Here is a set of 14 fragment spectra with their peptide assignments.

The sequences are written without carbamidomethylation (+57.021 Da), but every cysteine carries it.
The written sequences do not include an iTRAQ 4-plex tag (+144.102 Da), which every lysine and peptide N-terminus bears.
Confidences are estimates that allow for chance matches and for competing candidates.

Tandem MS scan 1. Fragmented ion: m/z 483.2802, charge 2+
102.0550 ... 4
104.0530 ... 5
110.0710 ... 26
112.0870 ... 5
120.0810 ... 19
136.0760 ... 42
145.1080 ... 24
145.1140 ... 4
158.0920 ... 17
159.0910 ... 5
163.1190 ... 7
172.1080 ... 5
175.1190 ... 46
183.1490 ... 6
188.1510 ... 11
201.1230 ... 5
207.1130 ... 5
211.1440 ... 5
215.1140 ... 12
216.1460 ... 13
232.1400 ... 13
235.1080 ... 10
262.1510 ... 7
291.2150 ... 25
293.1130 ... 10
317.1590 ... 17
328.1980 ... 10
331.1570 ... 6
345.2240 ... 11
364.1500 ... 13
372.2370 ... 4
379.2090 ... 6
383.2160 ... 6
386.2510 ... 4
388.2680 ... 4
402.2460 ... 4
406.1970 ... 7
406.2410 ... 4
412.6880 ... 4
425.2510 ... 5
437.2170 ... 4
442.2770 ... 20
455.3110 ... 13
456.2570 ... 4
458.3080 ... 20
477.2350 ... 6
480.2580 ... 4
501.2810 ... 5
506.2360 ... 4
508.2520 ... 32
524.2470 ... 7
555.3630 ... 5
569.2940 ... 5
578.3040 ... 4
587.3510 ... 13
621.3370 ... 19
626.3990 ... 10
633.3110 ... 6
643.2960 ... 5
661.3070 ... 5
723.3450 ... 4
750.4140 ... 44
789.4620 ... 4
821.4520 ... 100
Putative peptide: AYELLGR
Match probability: 99%
Competing matches: none found
Theoretical neutral mass: 964.5464 Da; Error: -0.5 ppm
Explained peaks:
175.1190  y1
750.4140  y6
136.0760  immonium Y
508.2520  b3
145.1080  intact tag
458.3080  y4
621.3370  b4
158.0920  y1-NH3
587.3510  y5
216.1460  b1
232.1400  y2
215.1140  y2-NH3
188.1510  a1
345.2240  y3
328.1980  y3-NH3
293.1130  int(YE)
406.1970  int(YEL)
379.2090  b2
112.0870  immonium R-NH3
480.2580  a3
102.0550  immonium E

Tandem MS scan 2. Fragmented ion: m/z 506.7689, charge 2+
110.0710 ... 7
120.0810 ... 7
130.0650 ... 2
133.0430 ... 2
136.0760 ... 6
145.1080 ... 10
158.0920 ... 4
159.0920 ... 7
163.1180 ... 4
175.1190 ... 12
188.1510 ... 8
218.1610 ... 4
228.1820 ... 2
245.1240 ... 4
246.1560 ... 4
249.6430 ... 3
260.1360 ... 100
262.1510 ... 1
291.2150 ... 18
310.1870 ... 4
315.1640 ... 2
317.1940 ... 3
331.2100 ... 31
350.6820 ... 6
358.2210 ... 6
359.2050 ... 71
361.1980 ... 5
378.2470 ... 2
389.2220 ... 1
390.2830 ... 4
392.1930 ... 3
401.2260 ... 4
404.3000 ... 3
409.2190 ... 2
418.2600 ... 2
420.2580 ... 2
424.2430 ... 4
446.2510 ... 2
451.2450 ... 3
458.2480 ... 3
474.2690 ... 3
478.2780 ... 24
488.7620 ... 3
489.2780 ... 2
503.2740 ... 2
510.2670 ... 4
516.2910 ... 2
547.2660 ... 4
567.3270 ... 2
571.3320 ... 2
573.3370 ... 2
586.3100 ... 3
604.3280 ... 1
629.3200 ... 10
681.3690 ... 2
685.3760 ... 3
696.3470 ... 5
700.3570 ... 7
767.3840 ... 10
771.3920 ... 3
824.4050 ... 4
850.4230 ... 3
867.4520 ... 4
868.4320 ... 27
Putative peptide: TAWTFSR
Match probability: 99%
Competing matches: none found
Theoretical neutral mass: 1011.5260 Da; Error: -2.7 ppm
Explained peaks:
175.1190  y1
145.1080  intact tag
767.3840  y6
159.0920  immonium W
120.0810  immonium F
696.3470  y5
218.1610  a1
245.1240  y2-NH3
246.1560  b1
510.2670  y4
158.0920  y1-NH3
586.3100  b4-H2O
392.1930  y3-NH3
317.1940  b2
503.2740  b3
409.2190  y3
262.1510  y2

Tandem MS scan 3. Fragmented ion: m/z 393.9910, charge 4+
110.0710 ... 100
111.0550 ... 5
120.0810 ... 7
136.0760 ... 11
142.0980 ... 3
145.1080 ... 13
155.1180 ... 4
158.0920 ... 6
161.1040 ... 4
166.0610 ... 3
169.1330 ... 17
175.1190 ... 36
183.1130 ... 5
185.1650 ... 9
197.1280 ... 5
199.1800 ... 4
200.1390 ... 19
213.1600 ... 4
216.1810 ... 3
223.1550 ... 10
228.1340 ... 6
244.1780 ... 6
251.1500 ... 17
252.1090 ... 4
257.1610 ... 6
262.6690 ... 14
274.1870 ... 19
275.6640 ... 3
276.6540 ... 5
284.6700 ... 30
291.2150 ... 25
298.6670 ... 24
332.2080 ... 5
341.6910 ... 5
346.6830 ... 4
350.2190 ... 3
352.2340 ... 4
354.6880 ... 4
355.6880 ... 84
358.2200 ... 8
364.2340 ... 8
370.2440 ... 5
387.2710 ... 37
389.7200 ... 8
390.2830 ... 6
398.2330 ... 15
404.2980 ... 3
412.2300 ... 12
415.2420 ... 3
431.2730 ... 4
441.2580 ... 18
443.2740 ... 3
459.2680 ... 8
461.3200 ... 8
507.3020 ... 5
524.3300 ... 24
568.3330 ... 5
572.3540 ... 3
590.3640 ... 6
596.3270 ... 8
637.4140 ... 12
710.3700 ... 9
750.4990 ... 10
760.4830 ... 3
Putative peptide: VNTHNILIHLVR
Match probability: 99%
Competing matches: none found
Theoretical neutral mass: 1571.9382 Da; Error: -2.1 ppm
Explained peaks:
110.0710  immonium H
355.6880  b5(2+)
387.2710  y3
175.1190  y1
298.6670  b4(2+)
524.3300  y4
200.1390  int(NI-CO)
274.1870  y2
441.2580  b3-H2O
251.1500  int(IH)
262.6690  y4(2+)
145.1080  intact tag
412.2300  b6(2+)
637.4140  y5
750.4990  y6
223.1550  int(IH-CO)
710.3700  b5
185.1650  int(LV-CO)
364.2340  int(LIH)
596.3270  b4
459.2680  b3
358.2200  b2
244.1780  b1
158.0920  y1-NH3
257.1610  y2-NH3
228.1340  int(NI)
507.3020  y4-NH3
568.3330  a4
370.2440  y3-NH3
431.2730  a3
346.6830  b5-H2O(2+)
213.1600  int(LV)
252.1090  int(HN)
216.1810  a1
350.2190  int(HLV)

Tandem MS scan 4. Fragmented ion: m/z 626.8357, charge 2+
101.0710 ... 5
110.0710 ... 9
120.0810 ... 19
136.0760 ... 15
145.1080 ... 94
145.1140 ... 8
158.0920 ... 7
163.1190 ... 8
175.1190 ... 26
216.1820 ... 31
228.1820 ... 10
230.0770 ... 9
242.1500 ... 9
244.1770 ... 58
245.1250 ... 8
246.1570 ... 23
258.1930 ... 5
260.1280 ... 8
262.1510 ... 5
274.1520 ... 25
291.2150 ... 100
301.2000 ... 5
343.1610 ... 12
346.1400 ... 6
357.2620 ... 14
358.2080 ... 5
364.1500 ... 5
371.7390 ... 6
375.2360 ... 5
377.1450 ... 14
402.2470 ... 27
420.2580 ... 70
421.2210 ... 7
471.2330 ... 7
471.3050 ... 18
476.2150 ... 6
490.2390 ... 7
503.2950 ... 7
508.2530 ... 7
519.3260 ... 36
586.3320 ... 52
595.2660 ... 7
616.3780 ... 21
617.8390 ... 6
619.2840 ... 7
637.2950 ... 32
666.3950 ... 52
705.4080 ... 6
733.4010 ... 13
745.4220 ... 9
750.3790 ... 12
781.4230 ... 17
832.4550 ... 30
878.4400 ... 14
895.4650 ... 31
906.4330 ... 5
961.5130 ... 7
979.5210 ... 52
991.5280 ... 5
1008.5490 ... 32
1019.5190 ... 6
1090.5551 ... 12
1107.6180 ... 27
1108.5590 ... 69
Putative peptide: EFSEIQLSR
Match probability: 99%
Competing matches: none found
Theoretical neutral mass: 1251.6581 Da; Error: -1.0 ppm
Explained peaks:
145.1080  intact tag
979.5210  y8
637.2950  b4
832.4550  y7
175.1190  y1
274.1520  b1
246.1570  a1
616.3780  y5
120.0810  immonium F
878.4400  b6
750.3790  b5
745.4220  y6
245.1250  y2-NH3
158.0920  y1-NH3
961.5130  y8-H2O
421.2210  b2
490.2390  b3-H2O
619.2840  b4-H2O
503.2950  y4
508.2530  b3
346.1400  int(FSE-H2O)
101.0710  immonium Q
262.1510  y2
364.1500  int(FSE)
991.5280  b7
375.2360  y3
358.2080  y3-NH3

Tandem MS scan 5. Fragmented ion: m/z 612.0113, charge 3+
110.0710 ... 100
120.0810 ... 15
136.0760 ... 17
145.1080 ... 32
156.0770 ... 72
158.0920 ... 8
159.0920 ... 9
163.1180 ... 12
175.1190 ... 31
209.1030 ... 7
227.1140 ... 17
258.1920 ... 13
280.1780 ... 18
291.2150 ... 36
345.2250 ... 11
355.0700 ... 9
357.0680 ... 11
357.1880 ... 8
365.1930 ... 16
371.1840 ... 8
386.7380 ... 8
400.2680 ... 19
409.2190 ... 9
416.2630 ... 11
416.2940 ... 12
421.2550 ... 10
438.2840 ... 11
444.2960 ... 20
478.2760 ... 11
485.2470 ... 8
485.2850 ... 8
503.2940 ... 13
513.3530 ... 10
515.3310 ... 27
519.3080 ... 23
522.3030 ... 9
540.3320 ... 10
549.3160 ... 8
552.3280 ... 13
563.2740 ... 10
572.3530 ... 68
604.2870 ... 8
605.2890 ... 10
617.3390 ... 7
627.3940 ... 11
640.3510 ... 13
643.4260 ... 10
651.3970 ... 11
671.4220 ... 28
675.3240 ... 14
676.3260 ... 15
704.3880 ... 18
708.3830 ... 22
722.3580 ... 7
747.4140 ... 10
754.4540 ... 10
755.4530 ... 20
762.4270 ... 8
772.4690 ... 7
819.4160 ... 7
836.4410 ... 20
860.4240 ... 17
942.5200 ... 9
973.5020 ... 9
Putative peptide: AALLNQHYQVNFK
Match probability: 99%
Competing matches: none found
Theoretical neutral mass: 1833.0141 Da; Error: -1.1 ppm
Explained peaks:
110.0710  immonium H
291.2150  y1
145.1080  intact tag
755.4530  b6
400.2680  b3
136.0760  immonium Y
120.0810  immonium F
552.3280  y3
651.3970  y4
627.3940  b5
438.2840  y2
421.2550  y2-NH3
513.3530  b4
942.5200  y6
762.4270  y5-NH3

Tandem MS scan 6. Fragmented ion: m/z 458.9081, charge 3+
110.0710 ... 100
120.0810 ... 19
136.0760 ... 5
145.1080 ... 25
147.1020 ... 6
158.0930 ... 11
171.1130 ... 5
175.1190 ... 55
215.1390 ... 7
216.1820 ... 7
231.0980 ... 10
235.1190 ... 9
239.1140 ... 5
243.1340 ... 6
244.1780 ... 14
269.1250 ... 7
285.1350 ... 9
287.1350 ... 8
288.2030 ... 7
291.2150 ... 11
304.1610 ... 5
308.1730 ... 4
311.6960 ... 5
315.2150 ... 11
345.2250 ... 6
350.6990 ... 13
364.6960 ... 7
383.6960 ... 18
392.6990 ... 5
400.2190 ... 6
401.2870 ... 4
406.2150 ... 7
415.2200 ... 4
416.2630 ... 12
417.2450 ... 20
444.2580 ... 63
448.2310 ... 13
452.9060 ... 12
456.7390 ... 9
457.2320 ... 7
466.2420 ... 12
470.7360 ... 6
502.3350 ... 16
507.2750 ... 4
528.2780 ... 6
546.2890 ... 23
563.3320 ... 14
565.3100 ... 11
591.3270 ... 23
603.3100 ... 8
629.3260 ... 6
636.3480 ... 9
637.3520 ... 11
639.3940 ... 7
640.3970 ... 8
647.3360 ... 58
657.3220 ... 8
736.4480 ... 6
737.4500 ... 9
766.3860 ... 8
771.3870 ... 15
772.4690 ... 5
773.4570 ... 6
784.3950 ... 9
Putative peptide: VAEFHTELER
Match probability: 99%
Competing matches: none found
Theoretical neutral mass: 1373.7061 Da; Error: -2.6 ppm
Explained peaks:
110.0710  immonium H
444.2580  b3
647.3360  y5
175.1190  y1
145.1080  intact tag
591.3270  b4
546.2890  y4
417.2450  y3
120.0810  immonium F
383.6960  y6-H2O(2+)
563.3320  a4
244.1780  b1
416.2630  a3
452.9060  p-H2O(3+)
158.0930  y1-NH3
315.2150  b2
231.0980  int(TE)
285.1350  int(FH)
784.3950  y6
766.3860  y6-H2O
287.1350  y2-NH3
216.1820  a1
406.2150  b6-H2O(2+)
457.2320  y7-H2O(2+)
215.1390  int(EL-CO)
364.6960  b5(2+)
629.3260  y5-H2O
528.2780  y4-H2O
400.2190  y3-NH3
470.7360  b7-H2O(2+)
243.1340  int(EL)
304.1610  y2
392.6990  y6(2+)
239.1140  int(HT)
415.2200  b6(2+)

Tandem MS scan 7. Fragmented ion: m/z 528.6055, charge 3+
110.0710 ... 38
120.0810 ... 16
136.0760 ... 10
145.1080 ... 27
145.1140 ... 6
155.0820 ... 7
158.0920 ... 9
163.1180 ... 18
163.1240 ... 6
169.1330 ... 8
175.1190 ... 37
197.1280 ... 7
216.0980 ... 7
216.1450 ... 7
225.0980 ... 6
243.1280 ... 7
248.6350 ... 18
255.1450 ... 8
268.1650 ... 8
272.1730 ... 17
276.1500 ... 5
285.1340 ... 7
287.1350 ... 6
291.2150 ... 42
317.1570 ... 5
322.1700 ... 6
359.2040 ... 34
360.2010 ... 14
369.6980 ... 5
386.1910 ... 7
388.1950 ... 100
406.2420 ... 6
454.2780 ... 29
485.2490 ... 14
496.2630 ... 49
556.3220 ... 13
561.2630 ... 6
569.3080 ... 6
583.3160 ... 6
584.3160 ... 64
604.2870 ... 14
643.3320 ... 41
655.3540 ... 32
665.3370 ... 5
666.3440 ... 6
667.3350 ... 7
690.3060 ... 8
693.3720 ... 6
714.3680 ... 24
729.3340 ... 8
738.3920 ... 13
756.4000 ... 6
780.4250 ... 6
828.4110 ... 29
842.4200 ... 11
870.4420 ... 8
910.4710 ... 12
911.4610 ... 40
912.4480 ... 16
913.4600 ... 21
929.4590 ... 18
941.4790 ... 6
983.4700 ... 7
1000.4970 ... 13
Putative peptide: DGAPVATNAFHSPR
Match probability: 99%
Competing matches: none found
Theoretical neutral mass: 1582.7974 Da; Error: -1.7 ppm
Explained peaks:
388.1950  b3
584.3160  b5
496.2630  y4
643.3320  y5
110.0710  immonium H
175.1190  y1
359.2040  y3
655.3540  b6
828.4110  y7
145.1080  intact tag
714.3680  y6
248.6350  y4(2+)
929.4590  y8
272.1730  y2
120.0810  immonium F
485.2490  b4
360.2010  a3
556.3220  a5
1000.4970  y9
738.3920  b7-H2O
158.0920  y1-NH3
870.4420  b8
169.1330  int(PV-CO)
268.1650  int(APV)
255.1450  y2-NH3
197.1280  int(PV)
216.0980  int(TN)
285.1340  int(FH)
983.4700  y9-NH3
225.0980  int(HS)
756.4000  b7
941.4790  b9
287.1350  int(ATN)
322.1700  y5(2+)
317.1570  b2

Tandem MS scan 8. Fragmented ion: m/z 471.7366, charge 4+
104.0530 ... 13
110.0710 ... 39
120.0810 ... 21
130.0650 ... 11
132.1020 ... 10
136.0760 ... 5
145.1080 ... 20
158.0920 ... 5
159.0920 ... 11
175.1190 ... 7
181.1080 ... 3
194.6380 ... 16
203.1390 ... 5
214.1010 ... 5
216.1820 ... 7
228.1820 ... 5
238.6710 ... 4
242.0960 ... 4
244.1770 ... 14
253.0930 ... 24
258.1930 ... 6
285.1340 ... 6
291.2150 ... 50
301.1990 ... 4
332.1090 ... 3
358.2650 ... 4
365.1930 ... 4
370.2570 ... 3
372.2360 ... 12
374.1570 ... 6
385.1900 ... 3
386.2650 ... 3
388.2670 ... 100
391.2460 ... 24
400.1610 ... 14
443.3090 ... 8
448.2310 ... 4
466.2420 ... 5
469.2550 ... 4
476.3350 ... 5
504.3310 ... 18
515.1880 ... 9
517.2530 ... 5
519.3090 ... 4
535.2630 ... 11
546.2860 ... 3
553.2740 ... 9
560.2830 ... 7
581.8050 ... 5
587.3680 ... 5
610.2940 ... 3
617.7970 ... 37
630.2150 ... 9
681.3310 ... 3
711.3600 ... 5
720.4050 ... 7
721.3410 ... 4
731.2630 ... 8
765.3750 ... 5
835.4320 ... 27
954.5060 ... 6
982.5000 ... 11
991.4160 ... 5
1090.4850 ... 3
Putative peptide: VFITDDFHDMMPK
Match probability: 99%
Competing matches: none found
Theoretical neutral mass: 1882.9201 Da; Error: -1.5 ppm
Explained peaks:
388.2670  y2
291.2150  y1
110.0710  immonium H
617.7970  b9(2+)
835.4320  b6
253.0930  int(HD)
391.2460  b2
120.0810  immonium F
145.1080  intact tag
504.3310  b3
194.6380  y2(2+)
244.1770  b1
400.1610  int(DFH)
104.0530  immonium M
982.5000  b7
515.1880  int(DDFH)
560.2830  b8(2+)
720.4050  b5
216.1820  a1
285.1340  int(FH)
954.5060  a7
765.3750  y5
476.3350  a3
587.3680  b4-H2O
519.3090  y3
370.2570  y2-H2O
332.1090  int(TDD)

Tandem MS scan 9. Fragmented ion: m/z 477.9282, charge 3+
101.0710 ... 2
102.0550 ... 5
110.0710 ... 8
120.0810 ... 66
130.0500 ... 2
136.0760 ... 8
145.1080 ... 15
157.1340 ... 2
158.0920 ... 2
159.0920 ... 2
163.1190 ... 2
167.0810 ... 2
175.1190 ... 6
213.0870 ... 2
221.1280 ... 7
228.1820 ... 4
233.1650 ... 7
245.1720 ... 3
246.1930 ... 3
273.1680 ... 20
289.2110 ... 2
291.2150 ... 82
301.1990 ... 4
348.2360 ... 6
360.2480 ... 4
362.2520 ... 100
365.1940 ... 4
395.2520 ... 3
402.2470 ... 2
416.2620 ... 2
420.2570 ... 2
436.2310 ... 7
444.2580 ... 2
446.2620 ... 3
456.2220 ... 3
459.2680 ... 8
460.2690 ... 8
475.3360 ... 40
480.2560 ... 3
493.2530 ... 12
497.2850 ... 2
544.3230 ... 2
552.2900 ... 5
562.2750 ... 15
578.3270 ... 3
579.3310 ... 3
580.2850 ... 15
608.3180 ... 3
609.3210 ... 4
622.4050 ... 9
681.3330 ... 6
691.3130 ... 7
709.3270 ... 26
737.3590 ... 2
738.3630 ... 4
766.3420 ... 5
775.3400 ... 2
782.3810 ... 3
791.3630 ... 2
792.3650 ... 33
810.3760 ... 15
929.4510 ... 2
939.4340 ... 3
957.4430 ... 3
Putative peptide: QYGSETFLAK
Match probability: 99%
Competing matches: none found
Theoretical neutral mass: 1430.7649 Da; Error: -1.5 ppm
Explained peaks:
362.2520  y2
291.2150  y1
120.0810  immonium F
475.3360  y3
792.3650  b6-H2O
709.3270  b5
273.1680  b1
145.1080  intact tag
562.2750  b4-H2O
810.3760  b6
580.2850  b4
493.2530  b3
622.4050  y4
136.0760  immonium Y
436.2310  b2
691.3130  b5-H2O
681.3330  a5
102.0550  immonium E
552.2900  a4
245.1720  a1
939.4340  b7-H2O
782.3810  a6
957.4430  b7
929.4510  a7
101.0710  immonium Q

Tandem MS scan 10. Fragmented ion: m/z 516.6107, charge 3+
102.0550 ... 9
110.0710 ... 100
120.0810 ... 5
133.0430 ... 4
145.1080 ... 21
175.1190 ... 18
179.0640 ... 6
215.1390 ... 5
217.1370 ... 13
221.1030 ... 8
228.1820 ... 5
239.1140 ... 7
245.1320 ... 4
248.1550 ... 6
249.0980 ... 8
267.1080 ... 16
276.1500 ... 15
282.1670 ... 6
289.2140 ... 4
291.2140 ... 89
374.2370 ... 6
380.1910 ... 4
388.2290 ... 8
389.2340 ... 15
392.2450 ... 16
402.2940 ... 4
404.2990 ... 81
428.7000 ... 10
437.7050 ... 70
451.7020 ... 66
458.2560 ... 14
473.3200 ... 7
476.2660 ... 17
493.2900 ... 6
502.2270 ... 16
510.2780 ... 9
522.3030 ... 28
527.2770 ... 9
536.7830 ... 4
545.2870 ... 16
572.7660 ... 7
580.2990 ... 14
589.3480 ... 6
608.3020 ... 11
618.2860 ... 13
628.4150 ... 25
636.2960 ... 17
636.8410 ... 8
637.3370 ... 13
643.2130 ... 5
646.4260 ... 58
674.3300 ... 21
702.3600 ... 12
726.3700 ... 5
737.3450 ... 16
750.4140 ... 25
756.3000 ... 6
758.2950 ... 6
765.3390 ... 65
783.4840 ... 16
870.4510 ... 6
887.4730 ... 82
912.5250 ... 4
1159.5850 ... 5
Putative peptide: MLSCEHELLK
Match probability: 99%
Competing matches: none found
Theoretical neutral mass: 1546.8091 Da; Error: +0.8 ppm
Explained peaks:
110.0710  immonium H
291.2140  y1
404.2990  y2
451.7020  b6(2+)
765.3390  b5
646.4260  y4
628.4150  y4-H2O
145.1080  intact tag
636.2960  b4
476.2660  b3
267.1080  int(EH)
783.4840  y5
737.3450  a5
392.2450  y5(2+)
276.1500  b1
389.2340  b2
580.2990  y8(2+)
458.2560  b3-H2O
618.2860  b4-H2O
637.3370  y9(2+) iso1
608.3020  a4
102.0550  immonium E
636.8410  y9(2+)
249.0980  int(EH-H2O)
572.7660  b8(2+)
239.1140  int(EH-CO)
248.1550  a1
1159.5850  y8
133.0430  immonium C(cam)
536.7830  y7(2+)
912.5250  y6
380.1910  int(HEL)

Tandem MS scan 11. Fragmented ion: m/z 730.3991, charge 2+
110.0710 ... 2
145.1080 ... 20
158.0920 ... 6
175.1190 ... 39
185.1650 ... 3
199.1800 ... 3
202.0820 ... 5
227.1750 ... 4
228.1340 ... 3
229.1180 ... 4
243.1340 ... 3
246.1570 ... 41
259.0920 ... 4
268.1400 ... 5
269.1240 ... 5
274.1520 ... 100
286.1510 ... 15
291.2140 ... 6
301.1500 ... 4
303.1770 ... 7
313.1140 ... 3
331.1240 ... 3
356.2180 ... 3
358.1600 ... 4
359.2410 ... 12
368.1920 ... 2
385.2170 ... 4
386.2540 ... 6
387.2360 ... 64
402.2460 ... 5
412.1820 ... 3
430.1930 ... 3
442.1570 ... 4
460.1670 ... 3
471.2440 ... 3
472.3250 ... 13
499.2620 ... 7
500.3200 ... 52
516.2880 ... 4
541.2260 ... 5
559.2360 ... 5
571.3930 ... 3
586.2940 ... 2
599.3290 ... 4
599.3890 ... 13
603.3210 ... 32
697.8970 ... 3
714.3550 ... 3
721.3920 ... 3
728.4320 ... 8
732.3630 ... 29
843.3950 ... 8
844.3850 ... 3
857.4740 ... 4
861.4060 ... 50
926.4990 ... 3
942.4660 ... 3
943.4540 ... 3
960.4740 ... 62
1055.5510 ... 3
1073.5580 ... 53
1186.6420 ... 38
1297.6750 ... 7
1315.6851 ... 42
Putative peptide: EILVEESNVQR
Match probability: 99%
Competing matches: none found
Theoretical neutral mass: 1458.7800 Da; Error: +2.5 ppm
Explained peaks:
274.1520  b1
387.2360  b2
960.4740  y8
1073.5580  y9
500.3200  b3
861.4060  y7
246.1570  a1
175.1190  y1
1186.6420  y10
603.3210  y5
732.3630  y6
145.1080  intact tag
286.1510  y2-NH3
472.3250  a3
599.3890  b4
359.2410  a2
728.4320  b5
843.3950  y7-H2O
303.1770  y2
499.2620  y4-NH3
158.0920  y1-NH3
402.2460  y3
202.0820  int(SN)
227.1750  int(IL)
516.2880  y4
229.1180  int(VE)
385.2170  y3-NH3
301.1500  int(SNV)
259.0920  int(EE)
857.4740  b6
358.1600  int(VEE)
714.3550  y6-H2O
313.1140  int(ESN-H2O)
721.3920  p-H2O(2+)
228.1340  int(VQ)
926.4990  b7-H2O
331.1240  int(ESN)
844.3850  y7-NH3
942.4660  y8-H2O
430.1930  int(ESNV)
943.4540  y8-NH3
571.3930  a4
460.1670  int(EESN)
1055.5510  y9-H2O
199.1800  int(IL-CO)
471.2440  int(LVEE)
586.2940  y5-NH3

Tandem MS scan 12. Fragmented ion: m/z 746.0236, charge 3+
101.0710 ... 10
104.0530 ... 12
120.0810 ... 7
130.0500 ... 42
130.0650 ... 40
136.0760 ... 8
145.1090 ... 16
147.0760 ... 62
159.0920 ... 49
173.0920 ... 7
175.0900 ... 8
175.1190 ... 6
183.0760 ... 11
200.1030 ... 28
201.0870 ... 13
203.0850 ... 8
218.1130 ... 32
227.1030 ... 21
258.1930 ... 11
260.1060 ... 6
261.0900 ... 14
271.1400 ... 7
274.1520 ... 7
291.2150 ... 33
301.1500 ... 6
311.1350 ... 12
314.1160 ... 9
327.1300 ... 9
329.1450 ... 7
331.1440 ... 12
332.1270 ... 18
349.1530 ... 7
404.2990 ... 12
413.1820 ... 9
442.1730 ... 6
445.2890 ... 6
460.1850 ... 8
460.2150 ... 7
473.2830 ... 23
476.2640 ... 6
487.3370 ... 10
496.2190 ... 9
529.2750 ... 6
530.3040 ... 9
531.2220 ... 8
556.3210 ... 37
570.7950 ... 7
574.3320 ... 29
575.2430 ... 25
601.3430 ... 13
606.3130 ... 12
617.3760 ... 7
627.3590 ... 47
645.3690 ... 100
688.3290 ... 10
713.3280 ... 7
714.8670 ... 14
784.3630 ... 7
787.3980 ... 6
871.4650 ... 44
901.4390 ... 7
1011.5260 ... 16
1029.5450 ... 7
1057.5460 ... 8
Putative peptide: ISQTAPEWTAQAMEAQMAQ
Match probability: 99%
Competing matches: none found
Theoretical neutral mass: 2235.0422 Da; Error: +3.0 ppm
Explained peaks:
645.3690  b5
147.0760  y1
159.0920  immonium W
627.3590  b5-H2O
871.4650  b7
130.0500  y1-NH3
556.3210  b4-H2O
218.1130  y2
574.3320  b4
200.1030  y2-H2O
473.2830  b3
227.1030  int(PE)
332.1270  y3-NH3
145.1090  intact tag
261.0900  int(ME)
201.0870  y2-NH3
331.1440  y3-H2O
104.0530  immonium M
311.1350  int(EAQ-H2O)
258.1930  b1
101.0710  immonium Q
413.1820  int(PEW)
175.0900  int(AM-CO)
203.0850  int(AM)
460.1850  y4-NH3
1057.5460  b8
531.2220  y5-NH3
713.3280  int(PEWTAQ)
173.0920  int(TA)
349.1530  y3
329.1450  int(EAQ)
271.1400  int(AQA)
1029.5450  a8
617.3760  a5
260.1060  int(QM)
445.2890  a3
301.1500  int(QTA)

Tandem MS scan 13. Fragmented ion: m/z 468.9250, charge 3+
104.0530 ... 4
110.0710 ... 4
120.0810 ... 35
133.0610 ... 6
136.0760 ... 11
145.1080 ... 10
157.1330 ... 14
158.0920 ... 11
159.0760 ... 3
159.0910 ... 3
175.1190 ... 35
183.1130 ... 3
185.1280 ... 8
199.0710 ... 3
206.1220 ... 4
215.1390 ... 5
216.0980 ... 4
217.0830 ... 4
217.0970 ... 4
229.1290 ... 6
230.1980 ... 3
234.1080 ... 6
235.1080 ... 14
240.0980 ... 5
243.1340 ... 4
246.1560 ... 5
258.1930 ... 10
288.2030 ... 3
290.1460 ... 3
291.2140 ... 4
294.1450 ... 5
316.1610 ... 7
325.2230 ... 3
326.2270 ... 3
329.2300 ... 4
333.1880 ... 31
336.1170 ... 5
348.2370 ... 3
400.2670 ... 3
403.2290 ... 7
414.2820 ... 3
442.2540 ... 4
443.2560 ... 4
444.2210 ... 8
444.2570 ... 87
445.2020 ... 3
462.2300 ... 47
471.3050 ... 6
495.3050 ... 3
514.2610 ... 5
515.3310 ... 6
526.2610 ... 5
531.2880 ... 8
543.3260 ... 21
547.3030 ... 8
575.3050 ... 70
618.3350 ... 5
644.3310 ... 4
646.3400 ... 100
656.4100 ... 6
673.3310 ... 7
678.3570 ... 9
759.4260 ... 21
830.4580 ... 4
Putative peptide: LADMALALESAR
Match probability: 99%
Competing matches: none found
Theoretical neutral mass: 1403.7564 Da; Error: -2.3 ppm
Explained peaks:
646.3400  b5
444.2570  b3
462.2300  y4
175.1190  y1
333.1880  y3
759.4260  b6
157.1330  int(AL-CO)
158.0920  y1-NH3
145.1080  intact tag
258.1930  b1
444.2210  y4-H2O
185.1280  int(AL)
316.1610  y3-NH3
229.1290  y2-NH3
246.1560  y2
215.1390  int(LE-CO)
329.2300  b2
243.1340  int(LE)
104.0530  immonium M
217.0830  int(ES)
830.4580  b7
230.1980  a1
159.0760  int(SA)
199.0710  int(ES-H2O)
445.2020  y4-NH3

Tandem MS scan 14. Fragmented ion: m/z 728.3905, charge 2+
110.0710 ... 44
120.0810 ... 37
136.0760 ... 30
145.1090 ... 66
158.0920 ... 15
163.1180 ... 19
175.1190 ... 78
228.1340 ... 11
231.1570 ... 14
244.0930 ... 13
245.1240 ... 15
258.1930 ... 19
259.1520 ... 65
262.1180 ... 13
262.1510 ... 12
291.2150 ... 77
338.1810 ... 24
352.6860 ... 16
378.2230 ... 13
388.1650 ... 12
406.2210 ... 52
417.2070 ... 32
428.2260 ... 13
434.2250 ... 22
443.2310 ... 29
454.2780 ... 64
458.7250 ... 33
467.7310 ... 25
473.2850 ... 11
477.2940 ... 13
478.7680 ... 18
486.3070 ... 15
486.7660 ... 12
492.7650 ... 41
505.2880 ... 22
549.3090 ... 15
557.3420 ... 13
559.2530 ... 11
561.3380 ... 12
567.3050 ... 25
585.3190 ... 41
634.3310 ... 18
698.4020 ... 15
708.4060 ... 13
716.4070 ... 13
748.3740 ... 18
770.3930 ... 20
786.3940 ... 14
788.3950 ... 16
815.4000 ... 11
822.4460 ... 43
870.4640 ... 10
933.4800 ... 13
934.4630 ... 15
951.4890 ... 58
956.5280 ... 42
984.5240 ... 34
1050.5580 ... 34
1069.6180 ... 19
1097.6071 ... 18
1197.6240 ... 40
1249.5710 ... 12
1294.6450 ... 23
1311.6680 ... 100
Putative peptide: NFVENFSVISR
Match probability: 99%
Competing matches: none found
Theoretical neutral mass: 1454.7640 Da; Error: +1.7 ppm
Explained peaks:
175.1190  y1
145.1090  intact tag
259.1520  b1
951.4890  y8
406.2210  b2
822.4460  y7
1197.6240  y10
120.0810  immonium F
1050.5580  y9
467.7310  y8-NH3(2+)
505.2880  b3
634.3310  b4
748.3740  b5
934.4630  y8-NH3
245.1240  y2-NH3
158.0920  y1-NH3
231.1570  a1
378.2230  a2
477.2940  a3
708.4060  y6
933.4800  y8-H2O
561.3380  y5
262.1510  y2

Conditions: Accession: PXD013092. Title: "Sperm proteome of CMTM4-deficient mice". Organism: Mus musculus. Sample conditions: material: sperm; itraq mix: Cmtm4 knockout and wild type. Proteolytic enzyme: trypsin. Acquired on Q Exactive.